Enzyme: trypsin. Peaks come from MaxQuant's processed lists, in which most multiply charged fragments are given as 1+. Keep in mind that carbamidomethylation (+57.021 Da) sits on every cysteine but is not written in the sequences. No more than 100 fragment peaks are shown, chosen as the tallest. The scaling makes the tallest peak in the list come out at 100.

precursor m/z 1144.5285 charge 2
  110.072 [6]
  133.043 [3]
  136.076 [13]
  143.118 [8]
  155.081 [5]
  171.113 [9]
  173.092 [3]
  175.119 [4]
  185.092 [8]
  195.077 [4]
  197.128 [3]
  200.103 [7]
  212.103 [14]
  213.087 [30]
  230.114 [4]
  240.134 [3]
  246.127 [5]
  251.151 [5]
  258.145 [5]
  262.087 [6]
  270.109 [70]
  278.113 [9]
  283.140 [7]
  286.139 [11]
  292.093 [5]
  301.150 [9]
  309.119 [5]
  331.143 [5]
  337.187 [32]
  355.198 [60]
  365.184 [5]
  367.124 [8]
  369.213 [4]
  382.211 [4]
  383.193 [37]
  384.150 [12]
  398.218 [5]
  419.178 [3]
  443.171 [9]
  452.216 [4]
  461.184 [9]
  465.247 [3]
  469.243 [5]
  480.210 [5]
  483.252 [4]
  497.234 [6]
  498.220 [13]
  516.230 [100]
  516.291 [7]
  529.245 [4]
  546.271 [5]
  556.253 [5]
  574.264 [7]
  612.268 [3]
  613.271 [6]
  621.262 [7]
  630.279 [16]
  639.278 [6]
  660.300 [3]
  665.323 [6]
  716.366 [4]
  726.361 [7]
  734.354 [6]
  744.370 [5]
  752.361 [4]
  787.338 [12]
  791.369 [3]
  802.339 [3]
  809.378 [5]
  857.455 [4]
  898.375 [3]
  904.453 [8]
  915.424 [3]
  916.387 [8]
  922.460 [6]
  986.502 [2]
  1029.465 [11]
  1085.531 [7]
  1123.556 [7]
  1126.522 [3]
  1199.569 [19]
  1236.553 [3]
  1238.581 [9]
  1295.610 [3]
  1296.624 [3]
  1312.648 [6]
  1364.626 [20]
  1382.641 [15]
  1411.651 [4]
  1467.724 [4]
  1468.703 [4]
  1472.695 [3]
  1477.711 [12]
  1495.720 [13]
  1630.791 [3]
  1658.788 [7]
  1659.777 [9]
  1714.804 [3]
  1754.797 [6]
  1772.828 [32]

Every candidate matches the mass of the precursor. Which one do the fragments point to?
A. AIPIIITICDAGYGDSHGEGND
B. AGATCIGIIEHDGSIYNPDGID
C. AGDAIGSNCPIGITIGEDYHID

The peptide is AGATCIGIIEHDGSIYNPDGID (B). A count of matched b and y ions gives 0 for A, 18 for B and 0 for C.

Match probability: 99%
Assignments: 516.230 is y5; 270.109 is int. PDG; 383.193 is int. PDGI; 1772.828 is b17; 1364.626 is b14-H2O; 630.279 is y6; 1382.641 is b14; 212.103 is int. GAT-H2O; 498.220 is y5-H2O; 136.076 is imm(Y); 1495.720 is b15; 1477.711 is b15-H2O; 384.150 is int. NPDG; 286.139 is y3-H2O; 1238.581 is b12; 301.150 is b4; 443.171 is b5-H2O; 461.184 is b5; 283.140 is b4-H2O; 726.361 is b8-H2O; 1658.788 is b16; 200.103 is b3; 1123.556 is b11; 574.264 is b6; 613.271 is b7-H2O; 110.072 is imm(H); 1754.797 is b17-H2O; 744.370 is b8; 258.145 is int. GSI; 556.253 is b6-H2O; 331.143 is int. CIG; 546.271 is a6; 230.114 is int. GAT; 857.455 is b9; 1467.724 is a15; 133.043 is imm(C(cam)); 1714.804 is y16; 1296.624 is b13 M+1; 1295.610 is b13; 240.134 is int. GSI-H2O; 419.178 is y4; 612.268 is y6-H2O; 1630.791 is a16; 986.502 is b10